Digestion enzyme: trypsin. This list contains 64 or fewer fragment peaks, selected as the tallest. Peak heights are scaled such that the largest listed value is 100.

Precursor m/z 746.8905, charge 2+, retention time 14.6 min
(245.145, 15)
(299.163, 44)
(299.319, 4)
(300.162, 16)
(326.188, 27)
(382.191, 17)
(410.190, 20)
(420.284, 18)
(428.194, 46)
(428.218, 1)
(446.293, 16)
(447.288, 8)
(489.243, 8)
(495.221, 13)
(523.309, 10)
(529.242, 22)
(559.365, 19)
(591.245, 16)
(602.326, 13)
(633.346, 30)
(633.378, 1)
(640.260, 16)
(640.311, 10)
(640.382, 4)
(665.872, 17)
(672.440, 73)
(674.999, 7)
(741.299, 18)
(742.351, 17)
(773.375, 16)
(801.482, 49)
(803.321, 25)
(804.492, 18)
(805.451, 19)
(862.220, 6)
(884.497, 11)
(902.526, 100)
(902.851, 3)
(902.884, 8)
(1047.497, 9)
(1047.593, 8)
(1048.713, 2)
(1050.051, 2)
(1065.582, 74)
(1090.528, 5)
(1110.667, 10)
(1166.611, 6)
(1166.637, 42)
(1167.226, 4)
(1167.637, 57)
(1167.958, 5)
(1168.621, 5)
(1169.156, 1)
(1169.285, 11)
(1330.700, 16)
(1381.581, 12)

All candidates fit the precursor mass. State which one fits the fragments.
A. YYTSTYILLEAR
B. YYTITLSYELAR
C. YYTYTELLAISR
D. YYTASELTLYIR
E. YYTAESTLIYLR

(C)

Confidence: 0.99
Assigned peaks: 559.365 y5+, 591.245 b4+, 672.440 y6+, 801.482 y7+, 803.321 b6-H2O+, 902.526 y8+, 1047.497 b8+, 1047.593 y9-H2O+, 1065.582 y9+, 1166.637 y10+, 1167.637 y10+ M+1